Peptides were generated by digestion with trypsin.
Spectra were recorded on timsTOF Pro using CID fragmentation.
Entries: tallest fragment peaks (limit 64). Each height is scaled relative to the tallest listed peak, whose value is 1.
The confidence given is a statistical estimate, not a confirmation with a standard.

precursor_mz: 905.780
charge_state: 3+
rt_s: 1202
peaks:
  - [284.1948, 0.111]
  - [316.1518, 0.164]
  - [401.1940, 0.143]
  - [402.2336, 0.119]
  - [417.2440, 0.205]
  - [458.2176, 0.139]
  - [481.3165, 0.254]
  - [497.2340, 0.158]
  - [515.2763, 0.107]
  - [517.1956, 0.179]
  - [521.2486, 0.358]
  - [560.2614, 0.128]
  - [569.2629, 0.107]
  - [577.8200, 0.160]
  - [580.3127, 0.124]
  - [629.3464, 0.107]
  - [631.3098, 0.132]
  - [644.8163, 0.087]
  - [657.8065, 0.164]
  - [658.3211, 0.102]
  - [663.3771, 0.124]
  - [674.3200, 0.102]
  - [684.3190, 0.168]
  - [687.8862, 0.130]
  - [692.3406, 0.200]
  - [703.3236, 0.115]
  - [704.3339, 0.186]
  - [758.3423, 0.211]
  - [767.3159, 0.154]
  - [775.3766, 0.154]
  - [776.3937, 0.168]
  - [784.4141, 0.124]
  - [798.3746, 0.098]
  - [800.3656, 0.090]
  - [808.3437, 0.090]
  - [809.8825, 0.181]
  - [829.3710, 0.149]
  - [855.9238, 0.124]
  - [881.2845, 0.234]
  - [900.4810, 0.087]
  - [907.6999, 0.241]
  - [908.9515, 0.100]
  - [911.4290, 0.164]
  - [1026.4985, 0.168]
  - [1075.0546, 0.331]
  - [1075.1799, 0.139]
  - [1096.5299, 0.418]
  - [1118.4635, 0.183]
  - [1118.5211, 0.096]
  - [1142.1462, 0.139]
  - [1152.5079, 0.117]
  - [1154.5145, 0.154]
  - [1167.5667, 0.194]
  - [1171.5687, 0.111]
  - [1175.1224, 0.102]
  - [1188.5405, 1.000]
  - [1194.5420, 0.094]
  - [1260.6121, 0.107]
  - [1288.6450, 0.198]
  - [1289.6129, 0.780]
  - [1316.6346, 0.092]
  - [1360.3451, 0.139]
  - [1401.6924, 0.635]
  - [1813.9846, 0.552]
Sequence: TLADGGGNAFDVAVIFAANINYDTGTK [90%]
Modified residues: none; Measured neutral mass: 2714.318 Da; Termini: one end was not made by the enzyme; Order not fixed by the main ion series: T1-G5, G6-V12, A13-I15, A18-N19, D23-K27
Identified fragments: 458.2176 = b5; 497.2340 = b6-18; 521.2486 = y5; 684.3190 = y6; 798.3746 = y7; 911.4290 = y8; 1096.5299 = y10; 1118.5211 = b12; 1167.5667 = y11; 1401.6924 = b15